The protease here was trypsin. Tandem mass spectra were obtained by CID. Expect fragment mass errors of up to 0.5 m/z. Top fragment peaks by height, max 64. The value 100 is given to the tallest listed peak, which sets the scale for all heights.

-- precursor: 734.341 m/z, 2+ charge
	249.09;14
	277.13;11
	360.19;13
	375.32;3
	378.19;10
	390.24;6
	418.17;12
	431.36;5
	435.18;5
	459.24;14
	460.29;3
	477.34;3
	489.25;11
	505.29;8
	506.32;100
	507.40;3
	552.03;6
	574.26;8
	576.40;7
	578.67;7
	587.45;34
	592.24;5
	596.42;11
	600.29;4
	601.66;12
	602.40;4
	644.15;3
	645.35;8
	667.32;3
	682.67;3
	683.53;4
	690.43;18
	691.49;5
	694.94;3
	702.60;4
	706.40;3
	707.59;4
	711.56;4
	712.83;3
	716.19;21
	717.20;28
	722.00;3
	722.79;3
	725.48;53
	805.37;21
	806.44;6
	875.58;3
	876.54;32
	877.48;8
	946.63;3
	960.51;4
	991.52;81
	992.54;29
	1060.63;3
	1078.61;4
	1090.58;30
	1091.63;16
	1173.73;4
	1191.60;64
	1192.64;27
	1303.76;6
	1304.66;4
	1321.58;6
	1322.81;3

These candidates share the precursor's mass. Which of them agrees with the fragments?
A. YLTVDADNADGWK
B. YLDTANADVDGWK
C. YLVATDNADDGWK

Select A (YLTVDADNADGWK). Tally of matched b and y ions: 17 for A, 9 for B and 11 for C.

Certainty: almost certain
Matched peaks:
a2 249.09
b2 277.13
b3-H2O 360.19
b3 378.19
y3 390.24
b4-H2O 459.24
b4 477.34
y4 505.29
b5-H2O 574.26
y5 576.40
y11-H2O^2 587.45
b5 592.24
y11^2 596.42
b6-H2O 645.35
y6 690.43
y6 iso1 691.49
precursor-H2O^2 725.48
y7 805.37
y7 iso1 806.44
b8-NH3 875.58
y8 876.54
y8 iso1 877.48
y9 991.52
y9 iso1 992.54
b10-H2O 1060.63
b10 1078.61
y10 1090.58
y10 iso1 1091.63
y11 1191.60
y11 iso1 1192.64
b12-H2O 1303.76
b12 1321.58